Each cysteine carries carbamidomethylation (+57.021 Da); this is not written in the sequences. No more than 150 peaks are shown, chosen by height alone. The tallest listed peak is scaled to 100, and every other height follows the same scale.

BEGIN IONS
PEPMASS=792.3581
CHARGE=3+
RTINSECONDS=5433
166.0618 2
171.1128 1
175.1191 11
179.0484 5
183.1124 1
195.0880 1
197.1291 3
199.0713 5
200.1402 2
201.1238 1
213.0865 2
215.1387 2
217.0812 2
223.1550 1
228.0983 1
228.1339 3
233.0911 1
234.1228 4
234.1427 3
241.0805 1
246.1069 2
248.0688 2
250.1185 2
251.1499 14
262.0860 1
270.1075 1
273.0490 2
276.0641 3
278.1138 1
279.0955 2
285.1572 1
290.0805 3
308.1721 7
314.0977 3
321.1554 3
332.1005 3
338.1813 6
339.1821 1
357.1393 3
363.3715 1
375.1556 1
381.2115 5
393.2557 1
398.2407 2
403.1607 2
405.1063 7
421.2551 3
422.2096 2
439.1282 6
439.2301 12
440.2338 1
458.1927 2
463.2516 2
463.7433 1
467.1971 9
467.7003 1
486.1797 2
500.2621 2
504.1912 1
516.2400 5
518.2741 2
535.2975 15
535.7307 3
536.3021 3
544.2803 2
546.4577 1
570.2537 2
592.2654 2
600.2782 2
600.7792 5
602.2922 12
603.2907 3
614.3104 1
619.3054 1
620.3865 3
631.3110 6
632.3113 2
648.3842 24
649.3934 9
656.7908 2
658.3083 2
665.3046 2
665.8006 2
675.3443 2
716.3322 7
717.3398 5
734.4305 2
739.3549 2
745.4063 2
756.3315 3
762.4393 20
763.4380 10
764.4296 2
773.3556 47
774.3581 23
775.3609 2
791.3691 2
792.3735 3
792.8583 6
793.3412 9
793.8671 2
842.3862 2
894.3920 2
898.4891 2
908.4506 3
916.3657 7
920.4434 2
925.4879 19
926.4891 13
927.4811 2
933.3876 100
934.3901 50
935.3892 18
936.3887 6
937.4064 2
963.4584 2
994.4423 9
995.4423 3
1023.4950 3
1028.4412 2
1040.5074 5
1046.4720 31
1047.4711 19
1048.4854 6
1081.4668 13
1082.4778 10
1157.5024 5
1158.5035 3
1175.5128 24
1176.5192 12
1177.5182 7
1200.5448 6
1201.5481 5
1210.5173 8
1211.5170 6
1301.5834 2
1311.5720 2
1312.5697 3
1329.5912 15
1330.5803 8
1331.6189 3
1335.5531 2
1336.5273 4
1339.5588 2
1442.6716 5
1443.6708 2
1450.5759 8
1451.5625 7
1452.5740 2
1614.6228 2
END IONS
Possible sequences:
1) LHGLNINYN[Deamidated]CEICGNYTYR [almost certain]
PTMs: deamidation on N9
Elemental formula: C102H151N29O33S2
Calculated monoisotopic mass: 2374.0471 Da
Error: +2.3 ppm
Backbone bonds with an ion: 16 of 18
Species: Homo sapiens
Observed mass: 2374.052 Da
Residues the ladder does not order: L1-H2, N7-Y8
Explained peaks:
m/z 933.3876: y7
m/z 934.3901: y7 isotope
m/z 773.3556: y6
m/z 1046.4720: y8
m/z 1175.5128: y9
m/z 648.3842: b6
m/z 774.3581: y6 isotope
m/z 925.4879: b8
m/z 1047.4711: y8 isotope
m/z 935.3892: y7 2nd isotope
m/z 1329.5912: b11
m/z 535.2975: b5
m/z 251.1499: b2
m/z 926.4891: b8 isotope
m/z 602.2922: y4
m/z 1176.5192: y9 isotope
m/z 439.2301: y3
m/z 175.1191: y1
m/z 649.3934: b6 isotope
m/z 467.1971: y7++
m/z 1450.5759: y11
m/z 716.3322: y5
m/z 405.1063: int. N[Deamidated]CE
m/z 1177.5182: y9 2nd isotope
m/z 308.1721: b3
m/z 916.3657: y7-NH3
m/z 1200.5448: b10
m/z 936.3887: y7 3rd isotope
m/z 338.1813: y2
m/z 439.1282: int. YN[Deamidated]C
m/z 600.7792: b10++
m/z 717.3398: y5 isotope
m/z 1201.5481: b10 isotope
m/z 1040.5074: b9
m/z 1442.6716: b12
m/z 1157.5024: y9-H2O
m/z 228.1339: int. LN
m/z 332.1005: int. CGN
m/z 321.1554: y2-NH3
m/z 536.3021: b5 isotope
m/z 756.3315: y6-NH3
m/z 276.0641: int. N[Deamidated]C
m/z 421.2551: b4
m/z 1158.5035: y9-H2O isotope
m/z 1312.5697: b11-NH3
m/z 603.2907: y4 isotope
m/z 290.0805: int. CE
m/z 1023.4950: b9-NH3
m/z 620.3865: a6
m/z 665.3046: b11++
m/z 250.1185: int. NY-CO
m/z 1335.5531: y10
m/z 1443.6708: b12 isotope
m/z 279.0955: int. YN[Deamidated]
m/z 745.4063: b7-NH3
m/z 1311.5720: b11-H2O
m/z 463.2516: b8++
m/z 458.1927: y7-H2O++
m/z 518.2741: b5-NH3
m/z 775.3609: y6 2nd isotope
m/z 398.2407: int. GLNI
m/z 248.0688: int. N[Deamidated]C-CO
m/z 665.8006: b11++ isotope
m/z 200.1402: int. LN-CO
m/z 592.2654: b10-NH3++
m/z 656.7908: b11-NH3++
m/z 278.1138: int. NY
m/z 262.0860: int. CE-CO
m/z 195.0880: int. HG
m/z 467.7003: y7++ isotope
m/z 440.2338: y3 isotope
m/z 285.1572: int. GLN
m/z 223.1550: a2
m/z 339.1821: y2 isotope
m/z 171.1128: int. GL

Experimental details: Source species: Homo sapiens. Sample conditions: strain: LoVo. Protein cleavage by trypsin. For these spectra the fragmentation method was HCD.